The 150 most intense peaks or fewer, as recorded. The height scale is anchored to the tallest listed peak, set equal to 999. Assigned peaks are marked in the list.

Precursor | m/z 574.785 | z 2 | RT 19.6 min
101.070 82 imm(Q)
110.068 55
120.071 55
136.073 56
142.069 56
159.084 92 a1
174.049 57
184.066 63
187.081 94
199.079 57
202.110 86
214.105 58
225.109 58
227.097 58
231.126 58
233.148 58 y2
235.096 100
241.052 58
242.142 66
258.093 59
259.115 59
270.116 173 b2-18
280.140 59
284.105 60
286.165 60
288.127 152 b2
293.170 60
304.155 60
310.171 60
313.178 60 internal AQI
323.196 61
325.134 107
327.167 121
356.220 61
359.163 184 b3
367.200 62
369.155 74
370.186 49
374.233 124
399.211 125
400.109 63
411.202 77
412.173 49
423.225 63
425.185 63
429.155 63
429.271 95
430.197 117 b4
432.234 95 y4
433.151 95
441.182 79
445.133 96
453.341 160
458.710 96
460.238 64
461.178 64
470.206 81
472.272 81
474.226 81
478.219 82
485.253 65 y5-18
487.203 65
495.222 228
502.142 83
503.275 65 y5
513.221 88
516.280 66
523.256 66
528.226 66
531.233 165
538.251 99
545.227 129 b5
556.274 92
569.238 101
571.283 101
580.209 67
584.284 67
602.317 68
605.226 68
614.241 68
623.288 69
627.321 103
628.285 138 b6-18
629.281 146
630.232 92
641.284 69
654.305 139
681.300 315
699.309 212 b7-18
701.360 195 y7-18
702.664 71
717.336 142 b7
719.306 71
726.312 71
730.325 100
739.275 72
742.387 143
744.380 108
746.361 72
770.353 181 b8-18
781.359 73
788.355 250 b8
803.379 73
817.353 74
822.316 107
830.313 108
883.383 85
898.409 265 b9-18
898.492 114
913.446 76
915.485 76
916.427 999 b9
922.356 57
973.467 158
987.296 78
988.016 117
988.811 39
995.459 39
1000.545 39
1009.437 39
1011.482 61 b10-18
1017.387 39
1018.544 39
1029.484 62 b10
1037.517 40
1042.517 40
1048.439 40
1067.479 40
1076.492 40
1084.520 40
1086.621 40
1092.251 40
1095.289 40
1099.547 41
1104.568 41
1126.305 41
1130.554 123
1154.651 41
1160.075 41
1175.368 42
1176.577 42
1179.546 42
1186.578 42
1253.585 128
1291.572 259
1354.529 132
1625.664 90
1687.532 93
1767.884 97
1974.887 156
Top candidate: WTAADTAAQIT (0.98)
Modifications: none
Monoisotopic mass: 1147.5510 Da
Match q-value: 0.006
Observed mass: 1147.555 Da

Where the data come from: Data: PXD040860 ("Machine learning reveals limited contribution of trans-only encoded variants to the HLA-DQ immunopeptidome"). The sample is from Homo sapiens. Sample conditions: run type: fraction series; strain: IHW09031; material: HLA-homozygous B lymphoblastoid cells; medium: RPMI with 15% fetal bovine serum and sodium pyruvate; extract: HLA-DQ-bound peptides (SPVL3 antibody affinity eluate); fraction: RP-HPLC fraction 19. Undigested sample; no protease applied. The instrument used was TripleTOF 5600.